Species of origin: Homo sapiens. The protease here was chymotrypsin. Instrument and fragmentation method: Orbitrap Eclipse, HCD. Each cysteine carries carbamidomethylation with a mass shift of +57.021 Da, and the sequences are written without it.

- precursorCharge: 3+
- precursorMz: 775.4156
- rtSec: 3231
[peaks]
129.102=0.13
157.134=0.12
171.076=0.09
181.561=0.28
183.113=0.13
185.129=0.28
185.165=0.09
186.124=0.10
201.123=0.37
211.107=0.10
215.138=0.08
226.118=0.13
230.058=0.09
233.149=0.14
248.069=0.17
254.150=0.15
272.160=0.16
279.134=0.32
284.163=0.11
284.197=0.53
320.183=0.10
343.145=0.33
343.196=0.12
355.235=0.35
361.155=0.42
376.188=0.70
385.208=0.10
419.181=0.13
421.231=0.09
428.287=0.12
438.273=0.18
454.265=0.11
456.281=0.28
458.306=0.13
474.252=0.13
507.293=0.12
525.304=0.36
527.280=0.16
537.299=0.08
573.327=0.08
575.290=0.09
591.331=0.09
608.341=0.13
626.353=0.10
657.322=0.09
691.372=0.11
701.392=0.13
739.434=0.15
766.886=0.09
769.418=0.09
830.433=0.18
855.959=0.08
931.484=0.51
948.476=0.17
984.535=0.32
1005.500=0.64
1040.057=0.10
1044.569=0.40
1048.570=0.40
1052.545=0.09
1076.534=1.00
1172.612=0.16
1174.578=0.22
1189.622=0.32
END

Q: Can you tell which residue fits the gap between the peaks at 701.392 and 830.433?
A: The spacing of 129.041 matches glutamate (E), whose residue mass is 129.043.

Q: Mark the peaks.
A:
y4: 458.306
y6: 701.392
y7: 830.433
y8: 931.484
y9: 1044.569
y10: 1172.612
y18++: 984.535
y19++: 1048.570
b6: 657.322
b10++: 527.280
y19-NH3++: 1040.057
b2-H2O: 211.107
a2: 201.123
precursor-H2O+++: 769.418
internal QLT: 343.196

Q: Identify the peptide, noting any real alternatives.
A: EVQGSRPGKNVQLTENEIRGL [almost certain]

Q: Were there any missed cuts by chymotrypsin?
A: The number of missed sites is 1: after L13.